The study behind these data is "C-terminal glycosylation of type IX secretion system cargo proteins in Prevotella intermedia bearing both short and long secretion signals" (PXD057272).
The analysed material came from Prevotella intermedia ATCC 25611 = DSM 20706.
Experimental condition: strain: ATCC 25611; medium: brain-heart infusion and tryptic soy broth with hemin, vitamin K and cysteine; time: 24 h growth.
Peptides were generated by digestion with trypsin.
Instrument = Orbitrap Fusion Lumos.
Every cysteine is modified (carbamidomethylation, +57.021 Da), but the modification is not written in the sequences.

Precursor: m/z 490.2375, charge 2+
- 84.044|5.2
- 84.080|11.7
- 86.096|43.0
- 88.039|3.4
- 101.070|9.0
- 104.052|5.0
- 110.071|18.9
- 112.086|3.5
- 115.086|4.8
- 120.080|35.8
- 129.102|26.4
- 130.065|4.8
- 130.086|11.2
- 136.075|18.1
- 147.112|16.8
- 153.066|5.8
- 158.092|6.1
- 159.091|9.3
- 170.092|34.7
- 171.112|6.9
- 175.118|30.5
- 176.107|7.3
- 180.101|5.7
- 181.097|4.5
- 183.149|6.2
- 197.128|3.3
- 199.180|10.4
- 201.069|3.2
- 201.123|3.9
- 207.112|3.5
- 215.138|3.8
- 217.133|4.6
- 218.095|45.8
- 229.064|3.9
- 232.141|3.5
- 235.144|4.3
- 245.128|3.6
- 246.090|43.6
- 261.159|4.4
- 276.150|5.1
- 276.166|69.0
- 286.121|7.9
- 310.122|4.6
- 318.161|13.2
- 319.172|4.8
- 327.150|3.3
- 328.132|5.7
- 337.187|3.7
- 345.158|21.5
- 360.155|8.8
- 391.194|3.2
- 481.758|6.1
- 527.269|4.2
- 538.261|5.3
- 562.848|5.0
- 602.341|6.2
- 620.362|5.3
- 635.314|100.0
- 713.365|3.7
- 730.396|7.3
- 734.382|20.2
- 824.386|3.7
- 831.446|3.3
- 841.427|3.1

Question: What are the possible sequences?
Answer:
1) NMVPFDTR (confidence 0.99)

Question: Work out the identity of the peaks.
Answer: 175.118 is y1; 276.166 is y2; 391.194 is y3; 538.261 is y4; 635.314 is y5; 318.161 is y5 2+; 734.382 is y6; 246.090 is b2; 345.158 is b3; 158.092 is y1-NH3; 229.064 is b2-NH3; 327.150 is b3-H2O; 328.132 is b3-NH3; 218.095 is a2; 197.128 is VP internal; 217.133 is PF-CO internal; 245.128 is PF internal; 360.155 is PFD internal; 88.039 is imm(D); 104.052 is imm(M); 112.086 is imm(R-NH3); 120.080 is imm(F)